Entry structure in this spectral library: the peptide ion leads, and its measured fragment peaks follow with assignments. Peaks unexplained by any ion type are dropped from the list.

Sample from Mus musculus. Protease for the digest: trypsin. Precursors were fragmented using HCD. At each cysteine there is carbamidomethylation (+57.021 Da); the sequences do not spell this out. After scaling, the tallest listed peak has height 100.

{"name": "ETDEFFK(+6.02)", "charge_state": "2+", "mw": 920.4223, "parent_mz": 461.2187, "peakList": {"102.055": [43, "a1+"], "120.081": [100, "F immonium"], "135.122": [53, "y1-H2O+"], "136.106": [62, "y1-NH3+"], "153.133": [93, "y1+"], "199.071": [9, "int. TD-H2O"], "203.103": [8, "a2+"], "213.087": [13, "b2-H2O+"], "217.082": [27, "int. TD"], "245.077": [90, "int. DE"], "249.123": [14, "int. EF-CO"], "277.118": [10, "int. EF"], "282.192": [10, "y2-H2O+"], "300.201": [82, "y2+"], "328.113": [16, "b3-H2O+"], "346.123": [5, "b3+"], "392.145": [17, "int. DEF"], "447.270": [38, "y3+"], "457.157": [8, "b4-H2O+"], "558.303": [24, "y4-H2O+"], "576.312": [18, "y4+"], "673.329": [12, "y5-H2O+"], "691.339": [29, "y5+"], "792.385": [5, "y6+"]}}
Certainty: very high, 99%